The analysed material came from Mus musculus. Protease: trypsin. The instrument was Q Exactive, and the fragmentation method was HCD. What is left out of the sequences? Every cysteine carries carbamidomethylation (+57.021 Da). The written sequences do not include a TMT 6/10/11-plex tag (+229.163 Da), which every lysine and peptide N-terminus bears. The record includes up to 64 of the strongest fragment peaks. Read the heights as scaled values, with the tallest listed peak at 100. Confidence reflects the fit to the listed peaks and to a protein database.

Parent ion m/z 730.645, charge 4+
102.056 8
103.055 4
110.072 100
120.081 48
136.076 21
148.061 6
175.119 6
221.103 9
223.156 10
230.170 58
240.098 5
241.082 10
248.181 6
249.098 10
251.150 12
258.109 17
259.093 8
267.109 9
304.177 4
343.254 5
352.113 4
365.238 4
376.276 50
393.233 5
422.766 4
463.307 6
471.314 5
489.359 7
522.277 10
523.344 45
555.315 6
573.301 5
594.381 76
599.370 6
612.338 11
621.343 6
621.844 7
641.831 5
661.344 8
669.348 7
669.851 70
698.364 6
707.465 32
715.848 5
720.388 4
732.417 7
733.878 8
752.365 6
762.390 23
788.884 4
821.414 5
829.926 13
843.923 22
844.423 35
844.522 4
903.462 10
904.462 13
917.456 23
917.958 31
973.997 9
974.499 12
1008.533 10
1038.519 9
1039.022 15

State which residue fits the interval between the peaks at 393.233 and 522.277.
It works out to 129.044, which fits glutamate (E) (residue mass 129.043).

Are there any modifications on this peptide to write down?
Yes, it bears deamidation on N7.

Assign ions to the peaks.
- 376.28: y1 +K
- 523.34: y2 +F
- 594.38: y3 +A
- 707.47: y4 +L
- 844.52: y5 +H
- 422.77: y5++
- 393.23: b1 +Y
- 522.28: b2 +E
- 752.37: b4 +TE
- 555.32: b5++ +K
- 612.34: b6++ +N
- 669.85: b7++ +N(+0.98)
- 698.36: b8++ +G
- 733.88: b9++ +A
- 762.39: b10++ +G
- 843.92: b11++ +Y
- 917.46: b12++ +F
- 974.00: b13++ +L
- 1038.52: b14++ +E
- 661.34: b7-NH3++
- 365.24: a1
- 223.16: internal HL-CO
- 249.10: internal EH-H2O
- 251.15: internal HL
- 267.11: internal EH
- 102.06: immonium E
- 110.07: immonium H
- 120.08: immonium F
- 136.08: immonium Y
- 230.17: intact tag
- 844.42: b11++ isotope
- 917.96: b12++ isotope
- 974.50: b13++ isotope
- 1039.02: b14++ isotope

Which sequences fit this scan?
YETEKNN(+0.98)GAGYFLEHLAFK (very strong)

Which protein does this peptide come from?
Cytochrome b-c1 complex subunit 1, mitochondrial (Uqcrc1, Q9CZ13), residues 81 to 99.

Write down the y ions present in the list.
y1, y2, y3, y4 and y5.

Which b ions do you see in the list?
b1, b2, b4, b5, b6, b7, b8, b9, b10, b11, b12, b13 and b14.

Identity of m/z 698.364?
m/z: 698.364 | Ion: b8++ | Description: the first 8 residues (YETEKNNG), charge 2+